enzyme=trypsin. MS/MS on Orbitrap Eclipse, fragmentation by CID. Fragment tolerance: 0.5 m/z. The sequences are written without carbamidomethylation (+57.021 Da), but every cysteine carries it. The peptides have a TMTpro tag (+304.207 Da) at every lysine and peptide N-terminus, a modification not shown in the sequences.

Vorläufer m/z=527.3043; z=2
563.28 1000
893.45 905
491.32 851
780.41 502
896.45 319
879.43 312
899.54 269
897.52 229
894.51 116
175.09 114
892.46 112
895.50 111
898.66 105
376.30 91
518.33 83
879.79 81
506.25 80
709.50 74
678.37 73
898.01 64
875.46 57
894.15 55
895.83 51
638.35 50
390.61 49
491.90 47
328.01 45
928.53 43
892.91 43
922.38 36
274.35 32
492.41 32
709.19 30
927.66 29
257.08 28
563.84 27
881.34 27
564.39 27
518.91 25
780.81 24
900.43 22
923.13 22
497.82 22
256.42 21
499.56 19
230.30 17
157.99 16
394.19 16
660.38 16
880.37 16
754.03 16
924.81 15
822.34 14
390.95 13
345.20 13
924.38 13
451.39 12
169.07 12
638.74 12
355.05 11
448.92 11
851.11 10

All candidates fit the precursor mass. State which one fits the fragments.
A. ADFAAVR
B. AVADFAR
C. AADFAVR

Answer: A (ADFAAVR). Compare the matched b and y ions: 11 for A, 4 for B and 9 for C.

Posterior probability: 99%
Interpreted peaks: y1+ 175.09 | y2-NH3+ 257.08 | y3+ 345.20 | b1+ 376.30 | b2+ 491.32 | precursor-H2O++ 518.33 | y5+ 563.28 | b3+ 638.35 | y6+ 678.37 | b4+ 709.50 | b5+ 780.41 | b6+ 879.43